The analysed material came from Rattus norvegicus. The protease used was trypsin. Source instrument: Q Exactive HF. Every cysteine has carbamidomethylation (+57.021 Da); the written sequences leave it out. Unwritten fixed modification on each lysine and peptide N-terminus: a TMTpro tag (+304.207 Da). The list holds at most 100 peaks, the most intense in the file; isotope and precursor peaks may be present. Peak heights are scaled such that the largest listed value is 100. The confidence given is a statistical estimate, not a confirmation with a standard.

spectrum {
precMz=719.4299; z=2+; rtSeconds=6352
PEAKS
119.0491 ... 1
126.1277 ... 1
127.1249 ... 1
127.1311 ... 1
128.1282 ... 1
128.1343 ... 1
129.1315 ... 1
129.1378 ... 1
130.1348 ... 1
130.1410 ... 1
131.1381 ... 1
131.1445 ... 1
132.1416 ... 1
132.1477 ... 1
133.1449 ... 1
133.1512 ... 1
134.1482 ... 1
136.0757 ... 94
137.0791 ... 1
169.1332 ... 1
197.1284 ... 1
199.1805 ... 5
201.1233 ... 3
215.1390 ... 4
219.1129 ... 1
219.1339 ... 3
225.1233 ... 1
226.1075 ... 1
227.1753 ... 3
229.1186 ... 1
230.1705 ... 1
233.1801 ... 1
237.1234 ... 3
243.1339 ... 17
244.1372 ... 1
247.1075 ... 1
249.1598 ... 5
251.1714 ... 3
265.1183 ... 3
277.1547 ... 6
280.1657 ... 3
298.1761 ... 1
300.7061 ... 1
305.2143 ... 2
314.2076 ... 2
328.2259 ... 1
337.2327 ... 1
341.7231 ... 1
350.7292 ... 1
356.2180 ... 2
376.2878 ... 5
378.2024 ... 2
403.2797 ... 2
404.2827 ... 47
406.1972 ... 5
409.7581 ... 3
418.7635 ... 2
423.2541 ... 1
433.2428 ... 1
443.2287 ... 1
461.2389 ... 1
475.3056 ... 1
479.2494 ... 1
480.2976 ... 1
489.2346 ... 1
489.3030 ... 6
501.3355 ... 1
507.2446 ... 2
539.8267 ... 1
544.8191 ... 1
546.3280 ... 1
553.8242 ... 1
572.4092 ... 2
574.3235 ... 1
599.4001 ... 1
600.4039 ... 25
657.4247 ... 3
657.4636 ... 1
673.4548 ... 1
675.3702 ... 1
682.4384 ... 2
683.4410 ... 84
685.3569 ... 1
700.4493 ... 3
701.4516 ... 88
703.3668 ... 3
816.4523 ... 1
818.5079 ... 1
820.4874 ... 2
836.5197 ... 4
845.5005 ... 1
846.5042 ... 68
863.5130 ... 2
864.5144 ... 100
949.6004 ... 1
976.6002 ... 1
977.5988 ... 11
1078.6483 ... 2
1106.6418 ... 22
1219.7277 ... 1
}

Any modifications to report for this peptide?
None.

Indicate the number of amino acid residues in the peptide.
The peptide is 10 residues long.

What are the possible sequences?
VPVTYLELLS
Probability: 99%

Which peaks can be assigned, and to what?
y2 = 219.1339, b1 = 404.2827, b2 = 501.3355, b3 = 600.4039, b4 = 701.4516, b5 = 864.5144, b6 = 977.5988, b7 = 1106.6418, b8 = 1219.7277, y2-H2O = 201.1233, y3-H2O = 314.2076, b4-H2O = 683.4410, b5-H2O = 846.5042, a1 = 376.2878, a3 = 572.4092, a4 = 673.4548, a5 = 836.5197, a6 = 949.6004, a7 = 1078.6483, int PV-CO = 169.1332, int PV = 197.1284, int LL-CO = 199.1805, int LE-CO = 215.1390, int LE-H2O = 225.1233, int LL = 227.1753, int TY-CO = 237.1234, int LE = 243.1339, int TY-H2O = 247.1075, int YL-CO = 249.1598, int TY = 265.1183, int YL = 277.1547, int PVT-H2O = 280.1657, int PVT = 298.1761, int LEL = 356.2180, int TYL = 378.2024, int YLE = 406.1972, int PVTY = 461.2389, int TYLE = 507.2446, int PVTYL = 574.3235, int PVTYLE = 703.3668, immonium Y = 136.0757, tag ion = 305.2143, reporter = 126.1277, reporter = 127.1249, reporter = 127.1311, reporter = 128.1282, reporter = 128.1343, reporter = 129.1315, reporter = 129.1378, reporter = 130.1348, reporter = 130.1410, reporter = 131.1381, reporter = 131.1445, reporter = 132.1416, reporter = 132.1477, reporter = 133.1449, reporter = 133.1512, reporter = 134.1482, immonium Y 13C = 137.0791, int LE 13C = 244.1372

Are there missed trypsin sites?
None.

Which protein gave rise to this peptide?
Endophilin-B2 (Sh3glb2, Q5PPJ9), residues 395 to 404.

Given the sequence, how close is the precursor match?
Compared with the calculated m/z (719.4298), the error amounts to +0.1 ppm.